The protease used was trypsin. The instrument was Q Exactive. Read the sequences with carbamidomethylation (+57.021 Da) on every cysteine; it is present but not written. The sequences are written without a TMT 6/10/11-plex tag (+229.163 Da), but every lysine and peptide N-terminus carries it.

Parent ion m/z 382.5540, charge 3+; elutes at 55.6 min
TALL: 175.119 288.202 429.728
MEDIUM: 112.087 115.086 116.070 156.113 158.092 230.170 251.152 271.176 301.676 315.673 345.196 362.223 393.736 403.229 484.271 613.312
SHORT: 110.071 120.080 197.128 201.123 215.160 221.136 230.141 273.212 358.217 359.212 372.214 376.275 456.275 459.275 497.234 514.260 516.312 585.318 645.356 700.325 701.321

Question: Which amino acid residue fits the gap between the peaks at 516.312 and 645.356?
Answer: The separation is 129.044, consistent with glutamate (E) at residue mass 129.043.

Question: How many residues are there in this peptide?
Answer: Peptide length = 7 residues.

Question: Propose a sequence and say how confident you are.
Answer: DRELDLR (confidence 0.99)

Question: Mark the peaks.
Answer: imm(R-NH3) (112.087), y1-NH3 (158.092), y1 (175.119), cleaved tag (230.170), b2²⁺ (251.152), y2-NH3 (271.176), y2 (288.202), b3²⁺ (315.673), b1 (345.196), b4²⁺ (372.214), y3 (403.229), b5²⁺ (429.728), b2-NH3 (484.271), RELD internal (514.260), y4 (516.312), b3-NH3 (613.312), y5 (645.356)

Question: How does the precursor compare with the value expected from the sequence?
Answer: The error is -0.1 ppm, given a calculated m/z of 382.5541.

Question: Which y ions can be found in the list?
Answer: y1, y2, y3, y4 and y5.

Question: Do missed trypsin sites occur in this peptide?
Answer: Yes, 1; the enzyme did not cut after R2.